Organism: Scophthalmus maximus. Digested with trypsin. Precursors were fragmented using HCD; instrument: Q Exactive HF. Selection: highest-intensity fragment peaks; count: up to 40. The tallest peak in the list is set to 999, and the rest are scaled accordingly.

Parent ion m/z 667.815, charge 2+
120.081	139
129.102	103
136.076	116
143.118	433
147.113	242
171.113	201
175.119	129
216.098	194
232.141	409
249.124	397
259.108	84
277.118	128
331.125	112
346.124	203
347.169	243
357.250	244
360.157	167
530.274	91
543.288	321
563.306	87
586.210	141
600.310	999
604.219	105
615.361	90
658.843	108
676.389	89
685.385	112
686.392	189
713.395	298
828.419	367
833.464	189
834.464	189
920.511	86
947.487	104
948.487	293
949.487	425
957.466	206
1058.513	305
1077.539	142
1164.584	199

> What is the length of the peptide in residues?
It contains 12 residues.

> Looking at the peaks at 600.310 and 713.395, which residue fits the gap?
With a residue mass of 113.084, leucine or isoleucine (L/I) matches the gap of 113.085.

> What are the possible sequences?
EFTEDLGPVDGR, 99%

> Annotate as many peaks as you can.
600.310 → y6
143.118 → internal LG-28
232.141 → y2
249.124 → a2
828.419 → y8
543.288 → y5
1058.513 → y10
713.395 → y7
347.169 → y3
957.466 → y9
346.124 → internal TED
171.113 → internal LG
360.157 → b3-18
120.081 → F immonium
175.119 → y1
277.118 → b2
604.219 → b5-18
259.108 → b2-18

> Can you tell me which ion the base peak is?
m/z 600.310 is identified as y6, representing the last 6 residues (GPVDGR), charge 1+.

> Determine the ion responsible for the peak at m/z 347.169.
For m/z 347.169, the assignment is y3: the last 3 residues (DGR), charge 1+.